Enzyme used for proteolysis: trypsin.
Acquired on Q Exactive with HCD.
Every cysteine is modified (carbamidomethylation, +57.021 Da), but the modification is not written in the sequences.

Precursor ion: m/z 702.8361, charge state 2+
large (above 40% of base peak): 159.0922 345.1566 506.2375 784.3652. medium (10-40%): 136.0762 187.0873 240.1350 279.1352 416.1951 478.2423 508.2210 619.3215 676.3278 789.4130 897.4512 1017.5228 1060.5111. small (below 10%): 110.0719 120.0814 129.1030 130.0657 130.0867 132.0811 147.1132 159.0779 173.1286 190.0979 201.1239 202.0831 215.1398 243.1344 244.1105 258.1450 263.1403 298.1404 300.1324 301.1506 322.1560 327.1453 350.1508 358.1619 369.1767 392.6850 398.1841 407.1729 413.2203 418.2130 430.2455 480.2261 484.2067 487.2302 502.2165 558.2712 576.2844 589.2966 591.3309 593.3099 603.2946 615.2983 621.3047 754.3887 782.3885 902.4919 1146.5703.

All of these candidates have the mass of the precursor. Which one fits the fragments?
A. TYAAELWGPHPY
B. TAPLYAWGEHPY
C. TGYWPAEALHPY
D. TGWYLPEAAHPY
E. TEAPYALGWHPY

Answer: D

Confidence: 0.99
Fragment ions: 279.1352 [y2]; 416.1951 [y3]; 487.2302 [y4]; 558.2712 [y5]; 784.3652 [y7]; 392.6850 [y7^2+]; 897.4512 [y8]; 1060.5111 [y9]; 159.0779 [b2]; 345.1566 [b3]; 508.2210 [b4]; 621.3047 [b5]; 398.1841 [y3-18]; 327.1453 [b3-18]; 603.2946 [b5-18]; 480.2261 [a4]; 593.3099 [a5]; 244.1105 [int GW]; 298.1404 [int PEA]; 322.1560 [int WY-28]; 350.1508 [int WY]; 369.1767 [int PEAA]; 407.1729 [int GWY]; 506.2375 [int PEAAH]; 110.0719 [Imm-H]; 136.0762 [Imm-Y]; 159.0922 [Imm-W]